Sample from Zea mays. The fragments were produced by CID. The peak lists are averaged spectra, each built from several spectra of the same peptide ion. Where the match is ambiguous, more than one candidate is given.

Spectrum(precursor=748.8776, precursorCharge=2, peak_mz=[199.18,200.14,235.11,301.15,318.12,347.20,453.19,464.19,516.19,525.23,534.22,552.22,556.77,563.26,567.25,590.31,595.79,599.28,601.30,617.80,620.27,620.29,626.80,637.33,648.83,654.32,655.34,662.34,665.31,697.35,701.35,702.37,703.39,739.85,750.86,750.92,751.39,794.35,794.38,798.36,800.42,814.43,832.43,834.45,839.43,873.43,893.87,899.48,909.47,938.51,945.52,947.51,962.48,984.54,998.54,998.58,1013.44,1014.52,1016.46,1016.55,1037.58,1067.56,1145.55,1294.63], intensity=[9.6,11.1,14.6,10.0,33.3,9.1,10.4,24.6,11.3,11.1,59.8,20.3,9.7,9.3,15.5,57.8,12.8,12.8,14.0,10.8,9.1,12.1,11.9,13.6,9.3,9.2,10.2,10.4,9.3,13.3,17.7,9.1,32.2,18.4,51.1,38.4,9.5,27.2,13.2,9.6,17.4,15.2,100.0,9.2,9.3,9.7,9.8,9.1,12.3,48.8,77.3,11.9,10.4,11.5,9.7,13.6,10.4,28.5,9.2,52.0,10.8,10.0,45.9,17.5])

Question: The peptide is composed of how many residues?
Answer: Residues: 13.

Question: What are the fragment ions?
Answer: 590.31: y5; 703.39: y6 +I; 832.43: y7 +E; 945.52: y8 +L; 1016.55: y9 +A; 1294.63: y11 +DY; 318.12: b3 +TTD; 552.22: b5 +YA; 665.31: b6 +L; 794.35: b7 +E; 814.43: y7-H2O; 998.54: y9-H2O; 534.22: b5-H2O; 739.85: precursor-H2O^2+

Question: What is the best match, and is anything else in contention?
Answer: TTDYALEISNLEK, 0.99

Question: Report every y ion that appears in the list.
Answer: y5, y6, y7, y8, y9 and y11.

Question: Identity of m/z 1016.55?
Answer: It is y9 at m/z 1016.55: the last 9 residues (ALEISNLEK), charge 1+.